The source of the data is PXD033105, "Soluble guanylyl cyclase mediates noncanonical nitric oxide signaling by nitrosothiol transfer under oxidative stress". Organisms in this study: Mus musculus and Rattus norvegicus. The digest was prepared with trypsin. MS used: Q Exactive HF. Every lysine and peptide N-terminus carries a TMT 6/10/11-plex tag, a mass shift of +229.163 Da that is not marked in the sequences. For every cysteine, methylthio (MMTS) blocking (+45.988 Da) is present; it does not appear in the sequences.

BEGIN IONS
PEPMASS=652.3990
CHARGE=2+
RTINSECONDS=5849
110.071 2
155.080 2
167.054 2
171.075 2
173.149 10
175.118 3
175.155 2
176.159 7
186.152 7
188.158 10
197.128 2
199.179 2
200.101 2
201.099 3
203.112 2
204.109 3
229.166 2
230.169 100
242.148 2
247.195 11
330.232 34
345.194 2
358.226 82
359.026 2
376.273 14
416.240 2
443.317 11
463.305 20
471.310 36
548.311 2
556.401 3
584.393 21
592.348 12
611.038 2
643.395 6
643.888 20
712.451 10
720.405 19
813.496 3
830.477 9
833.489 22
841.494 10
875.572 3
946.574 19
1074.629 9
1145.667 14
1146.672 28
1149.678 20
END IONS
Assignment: QLIQESK
Match confidence: firm, 99%
Other possibilities: none
Molecular formula: C52[13C]8H104N12[15N]2O17 | Calculated monoisotopic mass: 1302.7913 Da | Precursor mass error: -6.0 ppm | Explained intensity: 73% | Bond coverage: 6 of 6 | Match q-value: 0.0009 | Precursor neutral mass: 1302.783 Da | Stretches of unproven order: none
Annotation:
  230.17 whole tag
  358.23 b1
  471.31 b2
  330.23 a1
  833.49 y5
  584.39 b3
  643.89 p-NH3^2
  463.31 y2
  720.41 y4
  946.57 y6
  376.27 y1
  592.35 y3
  443.32 a2
  841.49 b5
  712.45 b4
  643.40 p-H2O^2
  556.40 a3
  813.50 a5
  242.15 int. IQ